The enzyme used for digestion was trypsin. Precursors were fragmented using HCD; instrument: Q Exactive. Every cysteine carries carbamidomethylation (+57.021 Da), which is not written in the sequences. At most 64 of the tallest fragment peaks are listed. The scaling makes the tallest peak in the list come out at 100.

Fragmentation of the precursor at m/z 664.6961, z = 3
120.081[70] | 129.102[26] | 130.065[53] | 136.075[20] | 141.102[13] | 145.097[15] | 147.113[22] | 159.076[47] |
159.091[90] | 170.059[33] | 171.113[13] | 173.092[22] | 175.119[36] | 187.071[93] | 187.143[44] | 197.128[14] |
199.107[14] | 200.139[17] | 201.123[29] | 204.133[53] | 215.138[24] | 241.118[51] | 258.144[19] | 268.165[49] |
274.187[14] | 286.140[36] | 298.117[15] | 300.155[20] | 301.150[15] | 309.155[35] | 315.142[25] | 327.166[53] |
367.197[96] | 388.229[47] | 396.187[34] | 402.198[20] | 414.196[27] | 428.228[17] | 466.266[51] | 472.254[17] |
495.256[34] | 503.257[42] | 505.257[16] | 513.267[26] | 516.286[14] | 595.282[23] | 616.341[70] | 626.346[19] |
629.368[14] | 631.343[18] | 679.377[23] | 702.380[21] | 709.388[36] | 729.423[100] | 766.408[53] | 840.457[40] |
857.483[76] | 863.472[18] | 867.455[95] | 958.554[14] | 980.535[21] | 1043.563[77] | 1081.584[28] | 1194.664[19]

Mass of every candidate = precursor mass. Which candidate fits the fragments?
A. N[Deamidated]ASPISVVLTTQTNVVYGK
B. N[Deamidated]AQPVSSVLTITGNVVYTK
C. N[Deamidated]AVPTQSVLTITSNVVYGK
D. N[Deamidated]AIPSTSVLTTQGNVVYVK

C fits best.

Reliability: fairly high, 95%
Annotated peaks:
ion	m/z
y1	147.113
y2	204.133
y3	367.197
y4	466.266
y6	679.377
y7	766.408
y8	867.455
y9	980.535
y10	1081.584
y11	1194.664
y18 3+	626.346
b2	187.071
b3	286.140
y1-H2O	129.102
a2	159.076
a3	258.144
int. AVP	268.165
int. SNV	301.150
int. PTQ-H2O	309.155
int. PTQ	327.166
int. TSNV	402.198
int. PTQS	414.196
int. PTQSV	513.267
Imm-Y	136.075